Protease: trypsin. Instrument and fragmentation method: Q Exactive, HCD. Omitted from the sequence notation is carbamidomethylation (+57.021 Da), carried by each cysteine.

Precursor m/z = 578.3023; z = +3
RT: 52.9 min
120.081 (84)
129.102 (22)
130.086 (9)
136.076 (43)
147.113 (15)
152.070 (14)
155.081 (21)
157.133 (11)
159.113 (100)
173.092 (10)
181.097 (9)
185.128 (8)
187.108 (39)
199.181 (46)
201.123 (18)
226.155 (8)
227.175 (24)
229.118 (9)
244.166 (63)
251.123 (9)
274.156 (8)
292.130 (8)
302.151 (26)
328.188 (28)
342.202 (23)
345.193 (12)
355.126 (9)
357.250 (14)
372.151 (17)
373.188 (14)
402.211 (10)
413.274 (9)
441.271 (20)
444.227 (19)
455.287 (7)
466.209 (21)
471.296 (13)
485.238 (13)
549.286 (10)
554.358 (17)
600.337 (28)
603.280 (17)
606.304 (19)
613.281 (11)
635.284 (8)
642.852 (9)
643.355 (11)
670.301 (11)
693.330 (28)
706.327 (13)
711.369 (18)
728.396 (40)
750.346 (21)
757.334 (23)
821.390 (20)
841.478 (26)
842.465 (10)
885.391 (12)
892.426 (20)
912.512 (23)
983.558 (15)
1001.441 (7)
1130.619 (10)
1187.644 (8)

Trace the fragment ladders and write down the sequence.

Charge 3+ and m/z 578.3023 put the neutral mass of the precursor at 1731.885 Da.

y series read C-terminus first; origin at water plus a proton (19.018):
y1 147.113: +128.095 = K
y2 244.166: +97.053 = P
y3 357.250: +113.084 = L/I
y4 471.296: +114.046 = N
y5 600.337: +129.041 = E
y6 728.396: +128.059 = Q
y7 841.478: +113.082 = L/I
y8 912.512: +71.034 = A
y9 983.558: +71.046 = A
y10 1130.619: +147.061 = F
y11 1187.644: +57.025 = G
Last y ion to MH+: 545.25 = a gap that this step does not resolve

b ions, from the N-terminus, starting at a proton (1.007):
b2 187.108: +186.101 = a mass that would fit S + V
b? 603.280: +416.172 = a gap that this step does not resolve
b? 750.346: +147.066 = F
b? 821.390: +71.044 = A
b? 892.426: +71.036 = A

Given the precursor mass, the b ion at 187.108 and the y ion at 1187.644 break bonds that are 359.15 apart: a gap that this step does not resolve

Together the steps give [gap 186.101][gap 359.15]GFAALQENLPK, with each open stretch written as its mass. Each L may be isoleucine.

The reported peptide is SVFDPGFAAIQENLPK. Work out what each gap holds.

SV weighs 186.100, for the gap of 186.101.
FDP weighs 359.148, for the gap of 359.15.
Total: 1731.883 Da calculated, 1731.885 Da from the precursor.

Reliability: secure
What each peak is: 147.113: y1 | 244.166: y2 | 357.250: y3 | 471.296: y4 | 600.337: y5 | 728.396: y6 | 841.478: y7 | 912.512: y8 | 983.558: y9 | 1130.619: y10 | 1187.644: y11 | 642.852: y12^2+ | 187.108: b2 | 603.280: b6 | 750.346: b7 | 821.390: b8 | 892.426: b9 | 129.102: y1-18 | 130.086: y1-17 | 226.155: y2-18 | 711.369: y6-17 | 159.113: a2 | 155.081: internal PG | 157.133: internal AI-28 | 185.128: internal AI | 302.151: internal PGF | 372.151: internal QEN | 373.188: internal PGFA | 444.227: internal PGFAA | 485.238: internal IQEN | 120.081: immonium F | 643.355: y12^2+ iso1